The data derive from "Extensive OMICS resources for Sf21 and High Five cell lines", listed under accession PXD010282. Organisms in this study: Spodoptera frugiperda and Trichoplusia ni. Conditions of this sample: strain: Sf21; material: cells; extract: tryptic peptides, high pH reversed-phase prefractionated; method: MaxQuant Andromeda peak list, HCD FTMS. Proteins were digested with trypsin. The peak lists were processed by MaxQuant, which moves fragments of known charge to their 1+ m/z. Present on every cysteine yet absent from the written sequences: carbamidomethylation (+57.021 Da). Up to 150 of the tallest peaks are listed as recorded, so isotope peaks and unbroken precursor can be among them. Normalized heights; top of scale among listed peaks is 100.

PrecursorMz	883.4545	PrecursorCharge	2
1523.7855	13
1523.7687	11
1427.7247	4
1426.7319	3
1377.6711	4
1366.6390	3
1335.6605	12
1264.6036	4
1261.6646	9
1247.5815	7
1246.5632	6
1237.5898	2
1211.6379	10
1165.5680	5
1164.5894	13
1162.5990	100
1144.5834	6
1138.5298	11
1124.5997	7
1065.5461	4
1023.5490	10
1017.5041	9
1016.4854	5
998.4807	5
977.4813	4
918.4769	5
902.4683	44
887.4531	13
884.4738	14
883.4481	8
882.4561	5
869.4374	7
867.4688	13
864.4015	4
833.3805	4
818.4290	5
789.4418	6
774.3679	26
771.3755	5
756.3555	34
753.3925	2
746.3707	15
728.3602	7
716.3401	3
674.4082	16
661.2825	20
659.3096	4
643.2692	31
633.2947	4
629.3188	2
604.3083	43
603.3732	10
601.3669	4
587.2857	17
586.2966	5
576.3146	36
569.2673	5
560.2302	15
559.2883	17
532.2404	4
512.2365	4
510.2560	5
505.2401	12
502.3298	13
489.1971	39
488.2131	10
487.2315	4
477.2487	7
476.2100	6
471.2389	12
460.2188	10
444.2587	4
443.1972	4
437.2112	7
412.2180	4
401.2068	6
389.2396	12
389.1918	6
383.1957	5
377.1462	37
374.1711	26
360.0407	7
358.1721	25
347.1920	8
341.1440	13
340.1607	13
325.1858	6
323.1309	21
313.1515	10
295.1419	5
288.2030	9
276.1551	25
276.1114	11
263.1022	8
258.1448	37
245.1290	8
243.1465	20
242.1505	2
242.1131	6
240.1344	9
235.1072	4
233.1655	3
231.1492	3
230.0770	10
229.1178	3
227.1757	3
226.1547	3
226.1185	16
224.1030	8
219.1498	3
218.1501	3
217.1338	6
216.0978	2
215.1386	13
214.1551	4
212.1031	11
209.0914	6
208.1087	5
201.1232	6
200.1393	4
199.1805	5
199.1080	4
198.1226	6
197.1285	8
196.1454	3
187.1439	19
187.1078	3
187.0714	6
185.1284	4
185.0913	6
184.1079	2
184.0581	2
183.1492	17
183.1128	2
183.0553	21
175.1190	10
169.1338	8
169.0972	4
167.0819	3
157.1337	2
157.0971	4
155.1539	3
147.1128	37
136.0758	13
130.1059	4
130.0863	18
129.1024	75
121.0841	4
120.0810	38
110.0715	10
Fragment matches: y1 +K 147.1128; y2 +E 276.1551; y3 +I 389.2396; y5 +TL 603.3732; y6 +A 674.4082; y7 +D 789.4418; y8 +E 918.4769; y9 +F 1065.5461; y10 +P 1162.5990; y11 +V 1261.6646; y13 +DF 1523.7687; b2 +KN 243.1465; b3 +D 358.1721; b4 +F 505.2401; b5 +V 604.3083; b8 +PFE 977.4813; b12 1377.6711; y1-H2O 129.1024; y1-NH3 130.0863; y2-H2O 258.1448; y10-H2O 1144.5834; b2-NH3 226.1185; b3-H2O 340.1607; b3-NH3 341.1440; b4-H2O 487.2315; b4-NH3 488.2131; b5-H2O 586.2966; b5-NH3 587.2857; b11-H2O 1246.5632; a4 477.2487; a5 576.3146; parent 2+ 883.4481; internal PFE 374.1711; internal NDF 377.1462; internal PFED 489.1971; internal PFEDAT 661.2825; immonium F 120.0810; immonium F isotope 121.0841; y1-H2O isotope 130.1059
Top candidate: KNDFVPFEDATLIEK
Estimated probability: 99%
Close rivals: none
Formula: C81H124N18O26 | Calculated mass: 1764.8934 Da | Matched intensity: 47% | Backbone bonds with an ion: 12 of 14 | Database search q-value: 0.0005